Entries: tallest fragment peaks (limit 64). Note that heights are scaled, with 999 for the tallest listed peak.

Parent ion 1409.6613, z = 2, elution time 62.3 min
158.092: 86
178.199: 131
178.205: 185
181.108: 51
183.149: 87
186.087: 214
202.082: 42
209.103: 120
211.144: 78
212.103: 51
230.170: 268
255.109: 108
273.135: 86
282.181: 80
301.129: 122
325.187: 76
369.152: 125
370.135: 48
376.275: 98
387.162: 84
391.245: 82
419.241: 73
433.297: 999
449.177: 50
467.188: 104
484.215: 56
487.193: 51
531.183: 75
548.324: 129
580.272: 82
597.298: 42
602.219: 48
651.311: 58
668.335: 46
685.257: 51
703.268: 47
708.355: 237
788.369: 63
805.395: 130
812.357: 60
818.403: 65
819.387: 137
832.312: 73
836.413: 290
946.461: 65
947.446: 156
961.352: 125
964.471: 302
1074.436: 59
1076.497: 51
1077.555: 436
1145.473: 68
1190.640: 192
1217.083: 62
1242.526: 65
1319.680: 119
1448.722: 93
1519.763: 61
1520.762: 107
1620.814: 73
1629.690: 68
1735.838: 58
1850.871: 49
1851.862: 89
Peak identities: 158.092 -> a2, 181.108 -> AH-CO internal, 183.149 -> PL-CO internal, 186.087 -> b2, 202.082 -> SN internal, 209.103 -> AH internal, 211.144 -> PL internal, 212.103 -> NP internal, 230.170 -> cleaved tag, 255.109 -> b3-H2O, 273.135 -> HY-CO internal, 282.181 -> PLA internal, 301.129 -> HY internal, 325.187 -> NPL internal, 369.152 -> b4-H2O, 370.135 -> b4-NH3, 376.275 -> y1, 387.162 -> b4, 419.241 -> PLAH internal, 433.297 -> y2, 467.188 -> b5-NH3, 484.215 -> b5, 487.193 -> AHYD internal, 531.183 -> HYDD internal, 548.324 -> y3, 580.272 -> b6-NH3, 597.298 -> b6, 651.311 -> b7-NH3, 668.335 -> b7, 708.355 -> y4, 788.369 -> b8-NH3, 805.395 -> b8, 818.403 -> y5-H2O, 819.387 -> y5-NH3, 836.413 -> y5, 946.461 -> y6-H2O, 947.446 -> y6-NH3, 964.471 -> y6, 1077.555 -> y7, 1190.640 -> y8, 1319.680 -> y9, 1448.722 -> y10, 1519.763 -> y11, 1520.762 -> y11 iso1, 1620.814 -> y12, 1735.838 -> y13, 1850.871 -> y14, 1851.862 -> y14 iso1
Assignment: NASNPLAHYDDTAEEILQQC[Carbamidomethyl]DGK[TMT6plex] (0.99)
Mods: carbamidomethylation on C20 and a TMT 6/10/11-plex tag on K23
Monoisotopic mass: 2817.3078 Da
Precursor error: +0.1 ppm
Explained intensity: 84%
Backbone bonds with an ion: 20 of 22
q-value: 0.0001
From protein: Cystathionine beta-synthase (Cbs, Q91WT9)
Taxon: Mus musculus
Order taken from the database: N1-A2, S3-N4

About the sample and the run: Species of origin: Mus musculus. The digestion used trypsin. Setup: Orbitrap Fusion Lumos, HCD.